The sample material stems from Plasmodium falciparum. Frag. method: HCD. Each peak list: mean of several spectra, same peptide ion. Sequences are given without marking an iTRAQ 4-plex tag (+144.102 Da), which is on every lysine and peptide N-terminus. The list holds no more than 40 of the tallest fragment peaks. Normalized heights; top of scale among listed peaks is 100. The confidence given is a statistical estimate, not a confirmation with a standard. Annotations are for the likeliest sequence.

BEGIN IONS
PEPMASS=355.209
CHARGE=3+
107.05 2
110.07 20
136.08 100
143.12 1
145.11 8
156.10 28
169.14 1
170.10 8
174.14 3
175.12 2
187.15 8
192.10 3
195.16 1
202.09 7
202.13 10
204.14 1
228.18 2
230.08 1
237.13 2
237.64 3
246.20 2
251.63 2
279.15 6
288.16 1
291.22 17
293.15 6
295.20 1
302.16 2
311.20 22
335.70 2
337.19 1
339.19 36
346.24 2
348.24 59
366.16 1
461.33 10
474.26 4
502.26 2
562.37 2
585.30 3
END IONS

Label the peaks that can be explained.
110.07 immonium H, 136.08 immonium Y, 145.11 cleaved tag, 170.10 b2^2, 174.14 a1, 202.13 b1, 251.63 b3^2, 291.22 y1, 293.15 b4-H2O^2, 302.16 b4^2, 311.20 a2, 339.19 b2, 348.24 y2, 461.33 y3, 474.26 a3, 502.26 b3, 562.37 y4, 585.30 b4-H2O

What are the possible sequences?
* GHYTIGK	0.99

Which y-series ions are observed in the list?
y1, y2, y3 and y4.

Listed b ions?
b1, b2, b3 and b4.